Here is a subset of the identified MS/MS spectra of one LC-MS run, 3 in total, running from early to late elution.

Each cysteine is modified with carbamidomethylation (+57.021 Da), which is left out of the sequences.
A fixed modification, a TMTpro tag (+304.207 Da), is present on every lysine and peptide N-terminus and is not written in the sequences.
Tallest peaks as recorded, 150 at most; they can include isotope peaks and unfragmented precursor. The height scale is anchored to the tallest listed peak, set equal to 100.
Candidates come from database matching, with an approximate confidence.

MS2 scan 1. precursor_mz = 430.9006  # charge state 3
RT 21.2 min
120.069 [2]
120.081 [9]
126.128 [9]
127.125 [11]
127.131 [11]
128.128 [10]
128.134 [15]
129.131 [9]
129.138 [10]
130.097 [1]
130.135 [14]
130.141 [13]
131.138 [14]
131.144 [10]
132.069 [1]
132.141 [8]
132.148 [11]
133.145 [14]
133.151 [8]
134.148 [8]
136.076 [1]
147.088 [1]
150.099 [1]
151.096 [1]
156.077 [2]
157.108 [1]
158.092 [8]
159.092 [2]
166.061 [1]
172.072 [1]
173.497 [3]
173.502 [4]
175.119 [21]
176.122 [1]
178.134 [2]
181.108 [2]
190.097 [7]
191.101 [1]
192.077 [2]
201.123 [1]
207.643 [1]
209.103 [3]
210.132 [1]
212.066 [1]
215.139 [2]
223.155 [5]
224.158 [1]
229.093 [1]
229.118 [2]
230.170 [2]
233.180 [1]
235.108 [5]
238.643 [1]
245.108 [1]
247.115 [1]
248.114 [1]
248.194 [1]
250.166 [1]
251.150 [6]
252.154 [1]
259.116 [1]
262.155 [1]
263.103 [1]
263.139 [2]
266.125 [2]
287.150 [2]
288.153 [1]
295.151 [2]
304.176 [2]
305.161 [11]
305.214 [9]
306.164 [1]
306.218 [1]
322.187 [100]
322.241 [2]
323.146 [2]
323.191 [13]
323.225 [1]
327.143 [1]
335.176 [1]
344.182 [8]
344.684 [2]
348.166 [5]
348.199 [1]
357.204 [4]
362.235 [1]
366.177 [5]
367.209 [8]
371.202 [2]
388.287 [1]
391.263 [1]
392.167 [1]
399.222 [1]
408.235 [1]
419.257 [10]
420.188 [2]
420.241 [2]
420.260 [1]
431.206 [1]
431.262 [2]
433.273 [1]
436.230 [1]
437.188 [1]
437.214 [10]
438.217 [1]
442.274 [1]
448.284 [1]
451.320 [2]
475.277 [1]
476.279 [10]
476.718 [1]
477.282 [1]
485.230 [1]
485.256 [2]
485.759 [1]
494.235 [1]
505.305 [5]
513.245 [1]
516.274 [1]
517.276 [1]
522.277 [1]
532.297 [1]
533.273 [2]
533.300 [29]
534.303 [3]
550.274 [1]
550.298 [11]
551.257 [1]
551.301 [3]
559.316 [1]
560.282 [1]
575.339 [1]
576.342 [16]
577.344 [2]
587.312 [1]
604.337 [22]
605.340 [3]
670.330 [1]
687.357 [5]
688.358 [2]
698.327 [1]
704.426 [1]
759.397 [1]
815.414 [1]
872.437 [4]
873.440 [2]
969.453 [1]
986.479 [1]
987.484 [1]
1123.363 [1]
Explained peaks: [(175.119, "y1 +R"), (322.187, "y2 +F"), (437.214, "y3 +D"), (550.298, "y4 +L"), (687.357, "y5 +H"), (344.182, "y5++"), (815.414, "y7 +GA"), (872.437, "y8 +G"), (419.257, "b1 +N"), (476.279, "b2 +G"), (533.300, "b3 +G"), (604.337, "b4 +A"), (371.202, "b5++ +H"), (485.256, "b7++ +LD"), (157.108, "y1-H2O"), (158.092, "y1-NH3"), (304.176, "y2-H2O"), (305.161, "y2-NH3"), (420.188, "y3-NH3"), (533.273, "y4-NH3"), (670.330, "y5-NH3"), (335.176, "y5-H2O++"), (516.274, "b3-NH3"), (587.312, "b4-NH3"), (550.274, "b8-NH3++"), (391.263, "a1"), (448.284, "a2"), (505.305, "a3"), (576.342, "a4"), (181.108, "int(AH-CO)"), (201.123, "int(LD-CO)"), (209.103, "int(AH)"), (223.155, "int(HL-CO)"), (229.118, "int(LD)"), (235.108, "int(DF-CO)"), (251.150, "int(HL)"), (263.103, "int(DF)"), (266.125, "int(GAH)"), (323.146, "int(GGAH)"), (366.177, "int(HLD)"), (513.245, "int(HLDF)"), (120.081, "immonium F"), (305.214, "intact tag"), (126.128, "reporter ion"), (127.125, "reporter ion"), (127.131, "reporter ion"), (128.128, "reporter ion"), (128.134, "reporter ion"), (129.131, "reporter ion"), (129.138, "reporter ion"), (130.135, "reporter ion"), (130.141, "reporter ion"), (131.138, "reporter ion"), (131.144, "reporter ion"), (132.141, "reporter ion"), (132.148, "reporter ion"), (133.145, "reporter ion"), (133.151, "reporter ion"), (134.148, "reporter ion"), (176.122, "y1 isotope"), (224.158, "int(HL-CO) isotope"), (252.154, "int(HL) isotope"), (306.164, "y2-NH3 isotope"), (306.218, "intact tag isotope"), (323.191, "y2 isotope"), (344.684, "y5++ isotope"), (420.260, "b1 isotope"), (438.217, "y3 isotope"), (477.282, "b2 isotope"), (485.759, "b7++ isotope"), (534.303, "b3 isotope"), (551.301, "y4 isotope"), (577.344, "a4 isotope"), (605.340, "b4 isotope"), (688.358, "y5 isotope"), (873.440, "y8 isotope")]
Proposed sequence: NGGAHLDFR (very high, 99%)
Matched intensity: 84% | Measured neutral mass: 1289.680 Da

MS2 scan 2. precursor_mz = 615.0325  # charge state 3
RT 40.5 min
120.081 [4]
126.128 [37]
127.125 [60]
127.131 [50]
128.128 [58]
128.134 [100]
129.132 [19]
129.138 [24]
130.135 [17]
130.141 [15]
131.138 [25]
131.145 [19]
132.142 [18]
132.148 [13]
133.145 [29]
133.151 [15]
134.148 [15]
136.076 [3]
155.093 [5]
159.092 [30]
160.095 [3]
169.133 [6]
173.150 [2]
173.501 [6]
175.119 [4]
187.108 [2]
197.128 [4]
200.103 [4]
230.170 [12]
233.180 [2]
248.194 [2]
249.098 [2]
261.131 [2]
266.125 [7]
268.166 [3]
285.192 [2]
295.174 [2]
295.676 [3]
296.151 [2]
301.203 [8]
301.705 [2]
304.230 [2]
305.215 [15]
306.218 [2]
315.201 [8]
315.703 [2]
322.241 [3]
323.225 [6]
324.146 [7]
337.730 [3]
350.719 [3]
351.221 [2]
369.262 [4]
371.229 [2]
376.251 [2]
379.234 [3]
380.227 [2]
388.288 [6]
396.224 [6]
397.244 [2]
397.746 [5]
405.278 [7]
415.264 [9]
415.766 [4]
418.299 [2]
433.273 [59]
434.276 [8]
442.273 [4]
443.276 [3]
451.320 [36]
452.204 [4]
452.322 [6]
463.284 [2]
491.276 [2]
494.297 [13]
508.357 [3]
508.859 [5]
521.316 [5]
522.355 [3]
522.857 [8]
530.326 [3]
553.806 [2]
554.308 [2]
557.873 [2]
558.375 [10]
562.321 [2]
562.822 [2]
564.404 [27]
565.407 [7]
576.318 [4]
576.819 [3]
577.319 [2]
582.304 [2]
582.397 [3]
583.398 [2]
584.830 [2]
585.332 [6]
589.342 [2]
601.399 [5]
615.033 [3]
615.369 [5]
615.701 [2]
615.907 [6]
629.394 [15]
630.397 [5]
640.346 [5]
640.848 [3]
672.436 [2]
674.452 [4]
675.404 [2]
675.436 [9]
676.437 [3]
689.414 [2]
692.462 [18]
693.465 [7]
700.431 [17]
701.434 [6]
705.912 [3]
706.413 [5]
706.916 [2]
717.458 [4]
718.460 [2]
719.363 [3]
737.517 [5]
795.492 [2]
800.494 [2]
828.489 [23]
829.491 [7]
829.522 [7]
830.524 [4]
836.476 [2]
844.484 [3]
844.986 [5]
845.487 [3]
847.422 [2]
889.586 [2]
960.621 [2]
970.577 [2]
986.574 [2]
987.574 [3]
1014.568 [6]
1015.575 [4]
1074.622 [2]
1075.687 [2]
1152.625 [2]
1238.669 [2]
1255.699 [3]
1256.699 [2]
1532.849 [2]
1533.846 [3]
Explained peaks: [(451.320, "y1 +K"), (564.404, "y2 +L"), (692.462, "y3 +Q"), (829.522, "y4 +H"), (415.264, "y4++"), (705.912, "y9++"), (433.273, "b1 +Q"), (530.326, "b2 +P"), (629.394, "b3 +V"), (700.431, "b4 +A"), (828.489, "b5 +Q"), (1014.568, "b6 +W"), (576.318, "b7++ +H"), (640.346, "b8++ +Q"), (674.452, "y3-H2O"), (675.436, "y3-NH3"), (405.278, "a1"), (601.399, "a3"), (672.436, "a4"), (800.494, "a5"), (986.574, "a6"), (615.033, "precursor+++"), (169.133, "int(PV-CO)"), (197.128, "int(PV)"), (200.103, "int(AQ)"), (266.125, "int(HQ)"), (268.166, "int(PVA)"), (296.151, "int(WH-CO)"), (324.146, "int(WH)"), (396.224, "int(PVAQ)"), (452.204, "int(QWH)"), (582.304, "int(PVAQW)"), (719.363, "int(PVAQWH)"), (159.092, "immonium W"), (305.215, "intact tag"), (126.128, "reporter ion"), (127.125, "reporter ion"), (127.131, "reporter ion"), (128.128, "reporter ion"), (128.134, "reporter ion"), (129.132, "reporter ion"), (129.138, "reporter ion"), (130.135, "reporter ion"), (130.141, "reporter ion"), (131.138, "reporter ion"), (131.145, "reporter ion"), (132.142, "reporter ion"), (132.148, "reporter ion"), (133.145, "reporter ion"), (133.151, "reporter ion"), (134.148, "reporter ion"), (160.095, "immonium W isotope"), (306.218, "intact tag isotope"), (415.766, "y4++ isotope"), (434.276, "b1 isotope"), (452.322, "y1 isotope"), (565.407, "y2 isotope"), (576.819, "b7++ isotope"), (577.319, "b7++ 2nd isotope"), (615.369, "precursor+++ isotope"), (615.701, "precursor+++ 2nd isotope"), (630.397, "b3 isotope"), (640.848, "b8++ isotope"), (676.437, "y3-NH3 isotope"), (693.465, "y3 isotope"), (701.434, "b4 isotope"), (706.413, "y9++ isotope"), (706.916, "y9++ 2nd isotope"), (829.491, "b5 isotope"), (830.524, "y4 isotope"), (1015.575, "b6 isotope")]
Proposed sequence: QPVAQWHQLK (very high, 99%)
Matched intensity: 78% | Measured neutral mass: 1842.076 Da

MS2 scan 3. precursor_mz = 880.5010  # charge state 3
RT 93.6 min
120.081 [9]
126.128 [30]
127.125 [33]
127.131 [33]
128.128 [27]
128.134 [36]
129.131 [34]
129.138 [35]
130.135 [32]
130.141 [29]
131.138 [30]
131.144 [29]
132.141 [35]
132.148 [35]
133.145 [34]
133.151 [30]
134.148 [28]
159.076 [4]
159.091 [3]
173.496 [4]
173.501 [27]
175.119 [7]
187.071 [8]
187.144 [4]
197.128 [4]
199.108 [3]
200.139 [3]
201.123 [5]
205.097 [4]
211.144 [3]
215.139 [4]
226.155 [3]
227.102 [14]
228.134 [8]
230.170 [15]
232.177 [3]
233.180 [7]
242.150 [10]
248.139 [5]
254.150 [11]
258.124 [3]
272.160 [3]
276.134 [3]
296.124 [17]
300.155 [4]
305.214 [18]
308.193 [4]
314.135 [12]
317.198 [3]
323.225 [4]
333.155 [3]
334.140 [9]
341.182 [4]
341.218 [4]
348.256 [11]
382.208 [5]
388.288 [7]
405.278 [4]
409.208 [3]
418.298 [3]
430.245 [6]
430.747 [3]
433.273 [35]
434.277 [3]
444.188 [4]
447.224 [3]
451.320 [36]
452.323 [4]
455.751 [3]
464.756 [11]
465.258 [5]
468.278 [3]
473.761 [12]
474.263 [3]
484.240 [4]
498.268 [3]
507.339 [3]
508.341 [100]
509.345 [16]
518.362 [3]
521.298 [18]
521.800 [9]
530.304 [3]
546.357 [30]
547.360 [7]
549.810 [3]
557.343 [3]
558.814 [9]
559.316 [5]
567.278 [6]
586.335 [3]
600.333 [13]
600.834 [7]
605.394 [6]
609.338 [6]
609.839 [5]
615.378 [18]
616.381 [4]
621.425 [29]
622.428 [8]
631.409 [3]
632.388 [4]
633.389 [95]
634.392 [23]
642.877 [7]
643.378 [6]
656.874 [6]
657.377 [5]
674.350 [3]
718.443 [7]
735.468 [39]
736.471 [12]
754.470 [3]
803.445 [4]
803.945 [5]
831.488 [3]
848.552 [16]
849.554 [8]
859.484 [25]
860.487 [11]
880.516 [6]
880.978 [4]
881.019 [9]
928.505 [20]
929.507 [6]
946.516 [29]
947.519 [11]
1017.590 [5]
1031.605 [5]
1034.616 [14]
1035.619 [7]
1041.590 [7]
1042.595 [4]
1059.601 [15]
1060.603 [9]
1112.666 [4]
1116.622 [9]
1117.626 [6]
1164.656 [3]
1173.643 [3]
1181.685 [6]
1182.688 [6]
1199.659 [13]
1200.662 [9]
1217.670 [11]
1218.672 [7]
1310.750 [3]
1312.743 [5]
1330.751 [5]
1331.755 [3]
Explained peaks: [(451.320, "y1 +K"), (508.341, "y2 +G"), (621.425, "y3 +L"), (735.468, "y4 +N"), (848.552, "y5 +L"), (1034.616, "y7 +GE"), (1181.685, "y8 +F"), (433.273, "b1 +Q"), (546.357, "b2 +L"), (633.389, "b3 +S"), (859.484, "b5 +PE"), (946.516, "b6 +S"), (1059.601, "b7 +L"), (1116.622, "b8 +G"), (1217.670, "b9 +T"), (1330.751, "b10 +L"), (718.443, "y4-NH3"), (1017.590, "y7-NH3"), (1164.656, "y8-NH3"), (615.378, "b3-H2O"), (928.505, "b6-H2O"), (1041.590, "b7-H2O"), (1199.659, "b9-H2O"), (1312.743, "b10-H2O"), (405.278, "a1"), (518.362, "a2"), (605.394, "a3"), (831.488, "a5"), (1031.605, "a7"), (159.076, "int(GT)"), (187.071, "int(GE)"), (187.144, "int(TL-CO)"), (197.128, "int(TL-H2O)"), (199.108, "int(PE-CO)"), (200.139, "int(LN-CO)"), (201.123, "int(LS)"), (205.097, "int(FG)"), (215.139, "int(TL)"), (227.102, "int(PE)"), (228.134, "int(LN)"), (242.150, "int(LQ)"), (248.139, "int(QF-CO)"), (254.150, "int(LGT-H2O)"), (272.160, "int(LGT)"), (276.134, "int(QF)"), (296.124, "int(SPE-H2O)"), (300.155, "int(GEL)"), (314.135, "int(SPE)"), (333.155, "int(QFG)"), (334.140, "int(FGE)"), (341.218, "int(LNL)"), (447.224, "int(FGEL)"), (484.240, "int(PESLG)"), (120.081, "immonium F"), (305.214, "intact tag"), (126.128, "reporter ion"), (127.125, "reporter ion"), (127.131, "reporter ion"), (128.128, "reporter ion"), (128.134, "reporter ion"), (129.131, "reporter ion"), (129.138, "reporter ion"), (130.135, "reporter ion"), (130.141, "reporter ion"), (131.138, "reporter ion"), (131.144, "reporter ion"), (132.141, "reporter ion"), (132.148, "reporter ion"), (133.145, "reporter ion"), (133.151, "reporter ion"), (134.148, "reporter ion"), (434.277, "b1 isotope"), (452.323, "y1 isotope"), (509.345, "y2 isotope"), (547.360, "b2 isotope"), (616.381, "b3-H2O isotope"), (622.428, "y3 isotope"), (634.392, "b3 isotope"), (736.471, "y4 isotope"), (849.554, "y5 isotope"), (860.487, "b5 isotope"), (929.507, "b6-H2O isotope"), (947.519, "b6 isotope"), (1035.619, "y7 isotope"), (1042.595, "b7-H2O isotope"), (1060.603, "b7 isotope"), (1117.626, "b8 isotope"), (1182.688, "y8 isotope"), (1200.662, "b9-H2O isotope"), (1218.672, "b9 isotope"), (1331.755, "b10 isotope")]
Proposed sequence: QLSPESLGTLQFGELNLGK (very high, 99%)
Matched intensity: 81% | Measured neutral mass: 2638.481 Da

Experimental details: The sample under study is from Rattus norvegicus. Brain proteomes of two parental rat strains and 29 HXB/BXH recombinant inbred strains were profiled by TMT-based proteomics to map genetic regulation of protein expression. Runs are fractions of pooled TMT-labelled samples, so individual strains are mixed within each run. Enzyme used for proteolysis: trypsin. The instrument was Orbitrap Fusion, and the fragmentation method was HCD.